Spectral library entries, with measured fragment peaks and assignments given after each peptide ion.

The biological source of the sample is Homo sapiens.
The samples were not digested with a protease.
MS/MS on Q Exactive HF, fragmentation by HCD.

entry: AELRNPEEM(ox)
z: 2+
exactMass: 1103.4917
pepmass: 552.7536
peak_list:
- [84.05, 22, "Imm-E-H2O"]
- [84.08, 33]
- [86.10, 73, "Imm-L/I"]
- [91.05, 15]
- [101.07, 14]
- [102.06, 35, "Imm-E"]
- [110.07, 17]
- [129.07, 10]
- [129.10, 62]
- [132.10, 15]
- [136.06, 10]
- [136.08, 12]
- [155.08, 11]
- [166.05, 100, "y1"]
- [173.09, 44, "a2"]
- [180.10, 12]
- [201.09, 55, "b2"]
- [204.09, 11]
- [211.74, 40]
- [213.09, 31]
- [215.14, 16, "int EL-CO"]
- [221.08, 10]
- [229.12, 10]
- [240.10, 10]
- [240.13, 10]
- [243.13, 18, "int EL"]
- [259.07, 21]
- [277.09, 61, "y2-H2O"]
- [295.10, 15, "y2"]
- [470.27, 26, "b4"]
- [521.19, 17, "y4"]
- [584.32, 44, "b5"]
- [610.33, 10]
- [739.38, 10]
- [782.42, 20, "a7"]
- [791.34, 14, "y6"]
- [810.41, 64, "b7"]
- [904.42, 18, "y7"]
- [911.46, 22, "a8"]
- [939.45, 45, "b8"]
Probability correct: 99%